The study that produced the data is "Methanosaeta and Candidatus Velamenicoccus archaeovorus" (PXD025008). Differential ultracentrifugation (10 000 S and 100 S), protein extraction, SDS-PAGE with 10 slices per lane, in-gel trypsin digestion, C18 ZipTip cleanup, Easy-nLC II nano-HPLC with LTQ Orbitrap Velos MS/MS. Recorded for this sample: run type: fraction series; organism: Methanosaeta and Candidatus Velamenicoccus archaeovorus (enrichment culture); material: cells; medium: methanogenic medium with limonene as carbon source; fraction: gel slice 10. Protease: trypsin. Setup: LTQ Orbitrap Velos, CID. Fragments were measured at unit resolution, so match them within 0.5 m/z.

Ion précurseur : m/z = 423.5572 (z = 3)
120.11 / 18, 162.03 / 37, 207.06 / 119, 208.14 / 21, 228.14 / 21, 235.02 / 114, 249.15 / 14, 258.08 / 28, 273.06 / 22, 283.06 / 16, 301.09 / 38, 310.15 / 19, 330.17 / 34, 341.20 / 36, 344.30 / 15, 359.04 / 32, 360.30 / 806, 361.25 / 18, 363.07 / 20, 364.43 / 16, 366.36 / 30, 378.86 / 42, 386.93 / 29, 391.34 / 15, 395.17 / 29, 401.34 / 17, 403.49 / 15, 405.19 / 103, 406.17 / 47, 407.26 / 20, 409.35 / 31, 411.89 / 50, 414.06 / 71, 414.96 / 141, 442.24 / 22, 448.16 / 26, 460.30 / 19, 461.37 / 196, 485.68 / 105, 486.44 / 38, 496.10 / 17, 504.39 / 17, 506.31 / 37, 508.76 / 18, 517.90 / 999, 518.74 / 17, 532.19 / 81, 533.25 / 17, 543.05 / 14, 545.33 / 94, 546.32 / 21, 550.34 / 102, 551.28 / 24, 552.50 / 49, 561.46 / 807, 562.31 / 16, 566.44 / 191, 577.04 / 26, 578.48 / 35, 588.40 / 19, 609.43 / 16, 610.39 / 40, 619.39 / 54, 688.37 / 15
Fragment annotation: 360.30 = y6^2, 517.90 = y9^2, 561.46 = y10^2, 235.02 = b2, 550.34 = b5, 341.20 = b6^2, 405.19 = b7^2, 442.24 = y4-H2O, 330.17 = b3-H2O, 532.19 = b5-H2O, 207.06 = a2, 533.25 = b5-H2O 13C, 551.28 = b5 13C
Candidate sequences:
1. FSISDMKELAK (prob. 99%)
Modifications: none
Chemical formula: C56H93N13O18S
Calculated monoisotopic mass: 1267.6482 Da
Intensity explained: 63%
Bond coverage: 5 of 10
Order not shown by the fragments: I3-D5, E8-K11